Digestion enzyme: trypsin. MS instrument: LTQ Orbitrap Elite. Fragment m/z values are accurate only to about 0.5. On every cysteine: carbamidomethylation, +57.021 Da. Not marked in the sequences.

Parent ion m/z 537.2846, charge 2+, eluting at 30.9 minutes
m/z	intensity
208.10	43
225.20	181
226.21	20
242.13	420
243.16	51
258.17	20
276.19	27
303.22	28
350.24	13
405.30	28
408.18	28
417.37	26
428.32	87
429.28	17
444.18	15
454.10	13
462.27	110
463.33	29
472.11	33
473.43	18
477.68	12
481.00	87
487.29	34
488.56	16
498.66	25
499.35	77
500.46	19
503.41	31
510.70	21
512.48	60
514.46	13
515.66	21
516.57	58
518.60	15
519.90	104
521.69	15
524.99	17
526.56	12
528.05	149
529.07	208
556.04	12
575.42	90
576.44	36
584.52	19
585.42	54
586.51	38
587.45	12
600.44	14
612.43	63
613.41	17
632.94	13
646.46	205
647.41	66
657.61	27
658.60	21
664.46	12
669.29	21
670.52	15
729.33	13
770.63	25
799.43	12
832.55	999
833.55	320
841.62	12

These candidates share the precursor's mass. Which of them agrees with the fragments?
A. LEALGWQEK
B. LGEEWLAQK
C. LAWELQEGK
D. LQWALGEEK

Candidate D. b and y ions with a match: 5 for A, 3 for B, 3 for C and 12 for D.

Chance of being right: 99%
Identified fragments:
- b2-NH3, 225.20
- b2, 242.13
- y2, 276.19
- y3, 405.30
- b3, 428.32
- b3 M+1, 429.28
- y4, 462.27
- y4 M+1, 463.33
- y8++, 481.00
- b4, 499.35
- b4 M+1, 500.46
- y5, 575.42
- y5 M+1, 576.44
- b5, 612.43
- b5 M+1, 613.41
- y6, 646.46
- y6 M+1, 647.41
- y7, 832.55
- y7 M+1, 833.55